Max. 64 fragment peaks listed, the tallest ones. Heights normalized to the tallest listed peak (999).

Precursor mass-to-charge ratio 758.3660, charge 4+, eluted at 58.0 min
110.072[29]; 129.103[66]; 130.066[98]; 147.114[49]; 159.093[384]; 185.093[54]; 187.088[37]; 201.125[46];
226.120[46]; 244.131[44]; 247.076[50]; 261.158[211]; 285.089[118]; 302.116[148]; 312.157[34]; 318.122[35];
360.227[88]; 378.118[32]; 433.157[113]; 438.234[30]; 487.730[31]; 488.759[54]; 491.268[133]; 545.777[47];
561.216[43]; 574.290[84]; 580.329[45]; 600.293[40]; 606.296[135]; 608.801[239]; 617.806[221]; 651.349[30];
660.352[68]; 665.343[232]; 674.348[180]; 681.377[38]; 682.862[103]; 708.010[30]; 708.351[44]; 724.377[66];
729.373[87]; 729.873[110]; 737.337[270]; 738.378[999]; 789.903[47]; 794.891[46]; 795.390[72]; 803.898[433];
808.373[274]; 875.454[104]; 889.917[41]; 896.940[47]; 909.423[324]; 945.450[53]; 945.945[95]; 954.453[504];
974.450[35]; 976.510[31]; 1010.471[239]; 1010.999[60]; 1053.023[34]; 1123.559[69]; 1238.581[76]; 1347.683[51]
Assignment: RYLFTGHTNGSIQMWDLTTAMDMVNK, probability 99%
Mods: none
Molecular formula: C132H204N36O40S3
Error: +5.0 ppm
Explained intensity: 88%
Bonds covered: 21 of 25
Source protein: BTB/POZ domain-containing protein KCTD3 (KCTD3, Q9Y597)
Order not shown by the fragments: R1-F4, G6-H7
Matched peaks:
110.072[29] [immonium H]; 129.103[66] [y1-H2O]; 130.066[98] [unassigned]; 147.114[49] [y1]; 159.093[384] [immonium W]; 185.093[54] [unassigned]; 187.088[37] [unassigned]; 201.125[46] [int SI];
226.120[46] [unassigned]; 244.131[44] [y2-NH3]; 247.076[50] [int MD]; 261.158[211] [y2]; 285.089[118] [unassigned]; 302.116[148] [int WD]; 312.157[34] [unassigned]; 318.122[35] [unassigned];
360.227[88] [y3]; 378.118[32] [int MDM]; 433.157[113] [int MWD]; 438.234[30] [b7^2]; 487.730[31] [unassigned]; 488.759[54] [b8^2]; 491.268[133] [y4]; 545.777[47] [b9^2];
561.216[43] [int QMWD]; 574.290[84] [b10^2]; 580.329[45] [b4]; 600.293[40] [unassigned]; 606.296[135] [y5]; 608.801[239] [b11-H2O^2]; 617.806[221] [b11^2]; 651.349[30] [unassigned];
660.352[68] [unassigned]; 665.343[232] [b12-H2O^2]; 674.348[180] [b12^2]; 681.377[38] [b5]; 682.862[103] [unassigned]; 708.010[30] [b18^3]; 708.351[44] [unassigned]; 724.377[66] [unassigned];
729.373[87] [b13-H2O^2]; 729.873[110] [b13-H2O^2 isotope]; 737.337[270] [y6]; 738.378[999] [b13^2]; 789.903[47] [unassigned]; 794.891[46] [b14-H2O^2]; 795.390[72] [b14-NH3^2]; 803.898[433] [b14^2];
808.373[274] [y7]; 875.454[104] [b7]; 889.917[41] [y15-H2O^2]; 896.940[47] [b15^2]; 909.423[324] [y8]; 945.450[53] [b16-H2O^2]; 945.945[95] [b16-NH3^2]; 954.453[504] [b16^2];
974.450[35] [unassigned]; 976.510[31] [b8]; 1010.471[239] [y9]; 1010.999[60] [b17^2]; 1053.023[34] [unassigned]; 1123.559[69] [y10]; 1238.581[76] [y11]; 1347.683[51] [b12]

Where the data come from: The sample derives from Homo sapiens. Proteolysis: trypsin. Tandem mass spectra were obtained by HCD.